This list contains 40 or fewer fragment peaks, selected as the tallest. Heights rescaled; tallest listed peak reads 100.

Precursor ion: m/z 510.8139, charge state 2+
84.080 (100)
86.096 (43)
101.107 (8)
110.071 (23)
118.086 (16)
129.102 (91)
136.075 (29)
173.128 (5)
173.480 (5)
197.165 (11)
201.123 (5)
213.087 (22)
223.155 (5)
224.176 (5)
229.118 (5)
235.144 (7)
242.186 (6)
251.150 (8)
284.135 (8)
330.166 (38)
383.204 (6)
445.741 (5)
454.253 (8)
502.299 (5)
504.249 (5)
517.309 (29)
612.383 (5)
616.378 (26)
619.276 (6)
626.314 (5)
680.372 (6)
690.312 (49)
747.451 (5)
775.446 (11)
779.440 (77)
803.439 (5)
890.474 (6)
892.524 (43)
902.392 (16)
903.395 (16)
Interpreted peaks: y1 (118.086), y5 (517.309), y6 (616.378), y7 (779.440), y8 (892.524), b2 (242.186), b2-H2O (224.176), a1 (101.107), prec-NH3^2 (502.299), Imm-K-NH3 (84.080), Imm-L/I (86.096), Imm-Y (136.075)
Interpretation: KLYVGSRVV 99%
Mods: none | Chemical formula: C47H81N13O12 | Matched intensity: 50% | Bond coverage: 5 of 8 | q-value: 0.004 | Protein's organism: Homo sapiens | Measured neutral mass: 1019.613 Da | Order taken from the database: G5-V8

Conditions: Source species: Homo sapiens. The sample: run type: fraction series; strain: SK-N-MC expressing HLA-A*02:01; material: cells; health: Ewing sarcoma; treatment: interferon gamma; dose: 100 IU/mL; time: 24 h; extract: HLA class I peptides (bb7.2 immunoprecipitation); fraction: 6. The peptides under study were measured in the absence of a protease digestion step. MS/MS on Orbitrap Fusion, fragmentation by HCD.